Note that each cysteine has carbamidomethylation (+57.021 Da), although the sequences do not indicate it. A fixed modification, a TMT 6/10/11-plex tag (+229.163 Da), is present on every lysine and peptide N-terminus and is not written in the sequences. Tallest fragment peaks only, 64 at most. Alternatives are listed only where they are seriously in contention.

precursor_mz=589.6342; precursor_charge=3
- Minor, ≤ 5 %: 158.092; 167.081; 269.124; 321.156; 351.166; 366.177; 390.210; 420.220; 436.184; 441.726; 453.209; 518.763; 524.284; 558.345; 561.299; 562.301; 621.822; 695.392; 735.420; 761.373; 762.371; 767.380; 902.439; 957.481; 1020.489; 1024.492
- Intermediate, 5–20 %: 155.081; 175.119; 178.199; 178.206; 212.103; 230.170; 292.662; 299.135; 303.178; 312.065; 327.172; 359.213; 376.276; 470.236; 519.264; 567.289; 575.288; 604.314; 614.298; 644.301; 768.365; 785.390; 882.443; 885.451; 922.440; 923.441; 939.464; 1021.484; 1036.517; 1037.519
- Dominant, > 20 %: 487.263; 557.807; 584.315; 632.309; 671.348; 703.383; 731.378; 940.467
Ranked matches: {"EESGVPGPNSPPTNR": "99%"}
PTMs: only the fixed ones | Elemental formula: C71[13C]4H120N21[15N]O27 | Monoisotopic mass: 1765.8798 Da | Mass error: +0.6 ppm | Bonds covered: 12 of 14 | Observed mass: 1765.881 Da | Residues whose order the peaks leave open: E2-S3, T13-N14
Ion assignments: 175.119 y1 | 390.210 y3 | 487.263 y4 | 584.315 y5 | 292.662 y5²⁺ | 671.348 y6 | 785.390 y7 | 882.443 y8 | 441.726 y8²⁺ | 939.464 y9 | 470.236 y9²⁺ | 1036.517 y10 | 518.763 y10²⁺ | 359.213 b1 | 575.288 b3 | 632.309 b4 | 731.378 b5 | 885.451 b7 | 158.092 y1-NH3 | 567.289 y5-NH3 | 327.172 y6-H2O²⁺ | 767.380 y7-H2O | 768.365 y7-NH3 | 922.440 y9-NH3 | 614.298 b4-H2O | 604.314 a4 | 703.383 a5 | 155.081 int. PG | 212.103 int. PN | 269.124 int. GPN | 299.135 int. PNS | 366.177 int. PGPN | 453.209 int. PGPNS | 230.170 intact tag | 940.467 y9 M+1 | 1037.519 y10 M+1

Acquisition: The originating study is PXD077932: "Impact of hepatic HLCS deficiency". Organism: Mus musculus. The sample: run type: fraction series; material: liver; genotype: Hlcs floxed; time: 24 h fasted; tmt mix: eGFP-injected control and iCre-injected Hlcs liver knockout; fraction: 15. Enzymatic digestion was performed using trypsin. How were the spectra acquired? On Orbitrap Fusion Lumos, using HCD.